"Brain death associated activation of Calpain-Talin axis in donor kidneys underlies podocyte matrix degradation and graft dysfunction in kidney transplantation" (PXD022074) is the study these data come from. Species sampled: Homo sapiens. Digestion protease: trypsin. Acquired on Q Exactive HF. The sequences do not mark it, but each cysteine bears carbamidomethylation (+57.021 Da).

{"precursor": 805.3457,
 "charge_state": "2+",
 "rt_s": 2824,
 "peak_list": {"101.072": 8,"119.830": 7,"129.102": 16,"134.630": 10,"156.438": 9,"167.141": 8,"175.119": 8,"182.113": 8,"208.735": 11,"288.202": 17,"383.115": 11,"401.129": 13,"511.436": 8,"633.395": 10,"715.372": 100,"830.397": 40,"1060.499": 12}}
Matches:
1. ESDSMMVDPTNDIR | very likely
Modifications: none
Monoisotopic mass: 1608.6760 Da
Protein's organism: Homo sapiens
Measured neutral mass: 1608.677 Da
Marked peaks: [(175.119, "y1"), (288.202, "y2"), (401.129, "b4-H2O"), (715.372, "y6"), (830.397, "y7"), (1060.499, "y9")]